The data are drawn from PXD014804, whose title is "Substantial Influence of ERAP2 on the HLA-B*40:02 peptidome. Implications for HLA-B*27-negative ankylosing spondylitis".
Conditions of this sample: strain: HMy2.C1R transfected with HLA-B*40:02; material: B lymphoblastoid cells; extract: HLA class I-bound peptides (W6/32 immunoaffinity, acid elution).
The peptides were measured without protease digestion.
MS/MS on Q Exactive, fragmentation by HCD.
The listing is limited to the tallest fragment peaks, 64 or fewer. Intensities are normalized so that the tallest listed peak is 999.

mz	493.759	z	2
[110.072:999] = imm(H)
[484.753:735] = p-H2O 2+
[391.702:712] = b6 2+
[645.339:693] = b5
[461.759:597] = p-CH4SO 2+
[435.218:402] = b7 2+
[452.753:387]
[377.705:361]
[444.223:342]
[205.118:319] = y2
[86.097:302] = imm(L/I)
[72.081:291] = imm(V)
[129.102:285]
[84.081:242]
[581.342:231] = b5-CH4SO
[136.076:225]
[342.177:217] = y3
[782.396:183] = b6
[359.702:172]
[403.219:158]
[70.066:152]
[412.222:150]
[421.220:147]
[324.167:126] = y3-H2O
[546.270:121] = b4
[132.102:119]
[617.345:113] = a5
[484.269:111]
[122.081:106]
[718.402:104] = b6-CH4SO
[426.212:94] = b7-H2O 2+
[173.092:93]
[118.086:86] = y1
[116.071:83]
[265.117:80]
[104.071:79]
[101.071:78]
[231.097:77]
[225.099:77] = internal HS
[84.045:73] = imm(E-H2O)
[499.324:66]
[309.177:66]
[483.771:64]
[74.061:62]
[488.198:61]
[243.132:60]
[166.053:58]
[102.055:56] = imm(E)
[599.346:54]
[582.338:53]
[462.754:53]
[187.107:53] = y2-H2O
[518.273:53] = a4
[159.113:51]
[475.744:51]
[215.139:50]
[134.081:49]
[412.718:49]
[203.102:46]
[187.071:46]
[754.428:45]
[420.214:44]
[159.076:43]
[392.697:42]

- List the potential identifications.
  REM[+15.9949]IVHSV (confidence 99%)

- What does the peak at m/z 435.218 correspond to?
  The ion b7 2+ accounts for m/z 435.218: the first 7 residues (REMIVHS), charge 2+.

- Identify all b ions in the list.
  b4, b5, b6 and b7.

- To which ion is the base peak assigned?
  m/z 110.072 = imm(H); the immonium ion of histidine.